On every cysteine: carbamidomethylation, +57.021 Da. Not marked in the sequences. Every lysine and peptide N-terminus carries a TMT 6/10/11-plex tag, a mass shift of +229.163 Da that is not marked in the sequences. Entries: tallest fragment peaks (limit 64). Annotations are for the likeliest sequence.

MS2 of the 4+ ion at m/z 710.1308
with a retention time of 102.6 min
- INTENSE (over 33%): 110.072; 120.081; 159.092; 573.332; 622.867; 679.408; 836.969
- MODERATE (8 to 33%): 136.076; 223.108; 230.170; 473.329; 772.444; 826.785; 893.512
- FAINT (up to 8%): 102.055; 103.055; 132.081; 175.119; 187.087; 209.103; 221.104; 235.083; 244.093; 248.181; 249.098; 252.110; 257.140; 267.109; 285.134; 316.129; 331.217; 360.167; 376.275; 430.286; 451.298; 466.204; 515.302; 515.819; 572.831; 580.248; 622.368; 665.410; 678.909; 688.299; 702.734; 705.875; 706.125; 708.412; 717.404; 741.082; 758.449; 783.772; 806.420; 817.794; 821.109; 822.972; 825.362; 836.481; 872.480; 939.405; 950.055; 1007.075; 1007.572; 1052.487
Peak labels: 102.055 [imm(E)], 110.072 [imm(H)], 120.081 [imm(F)], 159.092 [imm(W)], 209.103 [HA internal], 223.108 [y_2], 230.170 [whole tag], 249.098 [EH-H2O internal], 252.110 [NH internal], 257.140 [HF-CO internal], 267.109 [EH internal], 285.134 [HF internal], 316.129 [WE internal], 331.217 [b_1], 360.167 [y_3], 430.286 [b_2], 451.298 [b_5++], 466.204 [HAQE internal], 515.819 [b_6++], 573.332 [b_7++], 622.867 [b_8++], 679.408 [b_9++], 688.299 [y_6], 705.875 [parent-NH3++++], 706.125 [parent-NH3++++ M+1], 717.404 [b_15+++], 741.082 [b_16+++], 772.444 [b_10++], 783.772 [b_17+++], 825.362 [y_7], 826.785 [b_18+++], 836.969 [b_11++], 893.512 [b_12++], 939.405 [y_8], 950.055 [b_13++], 1007.075 [b_14++], 1007.572 [b_14++ M+1], 1052.487 [y_9]
Ranking:
#1 TVGGKEDVIWELLNHAQEHFG | 0.99
Chemical formula: C123[13C]8H199N31[15N]2O37
Share of listed intensity explained: 82%
Backbone bonds with an ion: 17 of 20
Protein match: Serotransferrin (TF, Q29443)
Residues: 278-298
Organism: Bos taurus
Measured neutral mass: 2836.494 Da
Order taken from the database: G3-K5, F20-G21

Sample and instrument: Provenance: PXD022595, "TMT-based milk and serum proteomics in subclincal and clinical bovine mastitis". Material from Bos taurus was analysed. Recorded for this sample: material: serum. Protein digestion was performed with trypsin. Mass spectrometer used: Q Exactive.